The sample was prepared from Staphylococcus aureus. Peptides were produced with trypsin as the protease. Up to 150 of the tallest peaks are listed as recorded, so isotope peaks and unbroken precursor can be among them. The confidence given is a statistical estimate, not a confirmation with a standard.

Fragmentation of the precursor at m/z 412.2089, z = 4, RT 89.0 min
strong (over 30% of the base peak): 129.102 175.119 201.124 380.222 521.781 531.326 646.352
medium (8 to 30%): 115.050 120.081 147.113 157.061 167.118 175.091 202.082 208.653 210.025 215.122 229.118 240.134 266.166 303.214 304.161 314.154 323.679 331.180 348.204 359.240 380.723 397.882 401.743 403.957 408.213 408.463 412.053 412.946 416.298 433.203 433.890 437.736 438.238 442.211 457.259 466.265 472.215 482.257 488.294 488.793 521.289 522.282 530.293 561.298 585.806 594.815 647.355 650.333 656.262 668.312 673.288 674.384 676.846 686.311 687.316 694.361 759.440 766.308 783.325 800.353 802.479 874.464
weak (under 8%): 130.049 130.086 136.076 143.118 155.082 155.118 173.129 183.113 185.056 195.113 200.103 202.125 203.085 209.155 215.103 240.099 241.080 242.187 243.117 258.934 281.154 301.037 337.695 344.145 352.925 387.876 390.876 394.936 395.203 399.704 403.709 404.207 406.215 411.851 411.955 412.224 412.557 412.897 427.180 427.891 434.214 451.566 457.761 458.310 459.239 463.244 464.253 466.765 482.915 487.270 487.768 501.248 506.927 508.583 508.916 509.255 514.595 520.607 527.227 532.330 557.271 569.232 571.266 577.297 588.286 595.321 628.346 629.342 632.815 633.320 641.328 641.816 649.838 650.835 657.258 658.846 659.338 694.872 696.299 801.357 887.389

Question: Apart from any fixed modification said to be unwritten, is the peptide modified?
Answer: No modifications to list.

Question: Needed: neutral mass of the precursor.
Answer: It is 1644.806 Da, since (m/z − 1.00728) × 4 gives that value.

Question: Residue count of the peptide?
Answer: 14 residues in total.

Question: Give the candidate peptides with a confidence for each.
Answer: {"SNERGEVDIDDLKR": "99%"}

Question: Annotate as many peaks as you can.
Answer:
646.352  y5
175.119  y1
531.326  y4
380.222  y6^2
437.736  y7^2
208.653  y3^2
303.214  y2
647.355  y5 iso1
416.298  y3
323.679  y5^2
759.440  y6
656.262  b6-NH3
472.215  internal ERGE
266.166  y4^2
380.723  y6^2 iso1
874.464  y7
673.288  b6
202.082  b2
482.257  y12^3
438.238  y7^2 iso1
185.056  b2-NH3
209.155  y3^2 iso1
887.389  b8
487.270  y8^2
344.145  internal EVD
628.346  y5-H2O
649.838  y11-NH3^2
527.227  b5-NH3
487.768  y8^2 iso1
532.330  y4 iso1

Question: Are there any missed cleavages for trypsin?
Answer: 2 in total, after R4 and K13.

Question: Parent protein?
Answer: Probable glycine dehydrogenase (decarboxylating) subunit 2 (gcvPB, P64219), residues 192 to 205.

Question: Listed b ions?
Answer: b2, b6 and b8.